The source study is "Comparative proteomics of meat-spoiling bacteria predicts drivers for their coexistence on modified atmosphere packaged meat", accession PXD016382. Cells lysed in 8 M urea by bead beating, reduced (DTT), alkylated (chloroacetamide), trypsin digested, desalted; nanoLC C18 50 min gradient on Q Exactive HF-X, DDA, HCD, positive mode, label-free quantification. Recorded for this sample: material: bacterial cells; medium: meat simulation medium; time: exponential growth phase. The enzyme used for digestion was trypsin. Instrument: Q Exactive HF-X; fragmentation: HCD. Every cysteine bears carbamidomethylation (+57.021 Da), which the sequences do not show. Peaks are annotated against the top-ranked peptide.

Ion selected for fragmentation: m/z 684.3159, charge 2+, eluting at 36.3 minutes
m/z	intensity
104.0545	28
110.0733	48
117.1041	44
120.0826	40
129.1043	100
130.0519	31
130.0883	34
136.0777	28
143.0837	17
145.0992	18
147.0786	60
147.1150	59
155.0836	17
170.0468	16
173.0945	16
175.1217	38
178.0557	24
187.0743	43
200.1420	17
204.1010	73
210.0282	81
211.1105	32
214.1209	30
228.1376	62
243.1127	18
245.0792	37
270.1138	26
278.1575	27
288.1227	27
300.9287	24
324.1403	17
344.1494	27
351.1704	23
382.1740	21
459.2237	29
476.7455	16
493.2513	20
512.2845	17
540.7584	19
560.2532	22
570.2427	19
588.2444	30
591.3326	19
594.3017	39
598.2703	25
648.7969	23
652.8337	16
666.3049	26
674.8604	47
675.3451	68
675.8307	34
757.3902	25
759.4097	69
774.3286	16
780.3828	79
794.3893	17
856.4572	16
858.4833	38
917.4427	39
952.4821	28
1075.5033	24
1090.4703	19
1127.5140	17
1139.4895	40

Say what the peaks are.
147.1150 [y1 +K] | 278.1575 [y2 +M] | 493.2513 [y4 +TN] | 594.3017 [y5 +T] | 780.3828 [y6 +W] | 917.4427 [y7 +H] | 459.2237 [y7++] | 540.7584 [y8++ +Y] | 598.2703 [y9++ +D] | 648.7969 [y10++ +T] | 173.0945 [b2 +AT] | 288.1227 [b3 +D] | 588.2444 [b5 +YH] | 774.3286 [b6 +W] | 1090.4703 [b9 +TTN] | 129.1043 [y1-H2O] | 130.0883 [y1-NH3] | 155.0836 [b2-H2O] | 270.1138 [b3-H2O] | 570.2427 [b5-H2O] | 145.0992 [a2] | 560.2532 [a5] | 104.0545 [imm. M] | 110.0733 [imm. H] | 136.0777 [imm. Y]

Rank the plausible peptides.
ATDYHWTTNMK 99%